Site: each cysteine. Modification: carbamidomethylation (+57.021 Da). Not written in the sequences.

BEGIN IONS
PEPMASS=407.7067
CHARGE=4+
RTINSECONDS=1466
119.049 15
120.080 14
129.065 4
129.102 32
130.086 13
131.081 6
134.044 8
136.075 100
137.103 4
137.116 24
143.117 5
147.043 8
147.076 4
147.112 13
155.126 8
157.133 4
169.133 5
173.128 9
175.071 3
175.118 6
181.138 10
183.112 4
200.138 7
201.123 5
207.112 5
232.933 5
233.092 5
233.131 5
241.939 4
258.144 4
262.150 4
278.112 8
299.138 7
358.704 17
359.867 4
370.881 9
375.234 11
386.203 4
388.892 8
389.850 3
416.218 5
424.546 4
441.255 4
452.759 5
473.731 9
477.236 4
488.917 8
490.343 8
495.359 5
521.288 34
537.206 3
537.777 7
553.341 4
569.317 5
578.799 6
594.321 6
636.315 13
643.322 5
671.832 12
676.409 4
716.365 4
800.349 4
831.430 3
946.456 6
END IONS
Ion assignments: 147.11 -> y(1) +K, 358.70 -> y(6)++, 831.43 -> y(7) +D, 416.22 -> y(7)++, 946.46 -> y(8) +N(deam), 473.73 -> y(8)++, 537.78 -> y(9)++ +K, 594.32 -> y(10)++ +L, 488.92 -> y(12)+++ +YN, 129.10 -> y(1)-H2O, 130.09 -> y(1)-NH3, 258.14 -> y(2)-H2O, 299.14 -> a(2), 441.26 -> internal GRQV, 136.08 -> imm Y
Putative peptide: YYNLKN(deam)DGRQVEK
Conf.: high, 99%
Close rivals: none
Modifications: deamidation on N6 | Formula: C71H110N20O24 | Matched intensity: 40% | Backbone bonds with an ion: 7 of 12 | Taxon: Homo sapiens | Neutral mass: 1626.798 Da | Order not fixed by the main ion series: Y2-N3, G8-E12

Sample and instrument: The sample was sourced from Homo sapiens. Recorded for this sample: strain: MDA-MB-231; material: conditioned medium (secretome); method: SILAC, Q Exactive. Proteins were proteolysed with trypsin. Fragmentation type: HCD.